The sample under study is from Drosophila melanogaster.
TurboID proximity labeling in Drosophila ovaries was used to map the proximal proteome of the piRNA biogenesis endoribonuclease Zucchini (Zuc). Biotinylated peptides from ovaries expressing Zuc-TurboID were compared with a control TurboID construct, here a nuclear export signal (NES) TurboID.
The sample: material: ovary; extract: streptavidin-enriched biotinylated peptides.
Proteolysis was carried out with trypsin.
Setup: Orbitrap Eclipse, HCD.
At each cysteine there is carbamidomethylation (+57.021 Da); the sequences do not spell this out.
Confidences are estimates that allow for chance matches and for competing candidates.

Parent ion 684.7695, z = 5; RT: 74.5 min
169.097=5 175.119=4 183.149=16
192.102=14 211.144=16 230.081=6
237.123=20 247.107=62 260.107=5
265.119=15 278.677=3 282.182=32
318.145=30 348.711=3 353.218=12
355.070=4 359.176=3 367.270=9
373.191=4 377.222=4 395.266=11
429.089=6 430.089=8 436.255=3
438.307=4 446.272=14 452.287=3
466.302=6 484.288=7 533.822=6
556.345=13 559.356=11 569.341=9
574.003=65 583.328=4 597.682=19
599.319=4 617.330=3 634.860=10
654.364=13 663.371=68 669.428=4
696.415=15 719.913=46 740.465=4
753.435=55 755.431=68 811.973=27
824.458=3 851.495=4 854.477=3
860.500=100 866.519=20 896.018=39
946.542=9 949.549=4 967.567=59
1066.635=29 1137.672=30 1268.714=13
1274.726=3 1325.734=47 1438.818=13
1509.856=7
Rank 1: GASDDKGPVLCWIHAIEAYQKLNIALPVNVK (tentative)
Observed mass: 3418.811 Da
Matched peaks: [(556.345, "y5"), (278.677, "y5^2"), (669.428, "y6"), (740.465, "y7")]
Probably mixed in: YTAPLAIGMAVTLGHLGTIR [z=3] - y1 175.119, b2 265.119, y4 446.272, y5 559.356, b6 617.330, y6 696.415, y7 753.435, y8 866.519, y9 967.567, y10 1066.635, y11 1137.672, y12 1268.714, y13 1325.734, y14 1438.818, y15 1509.856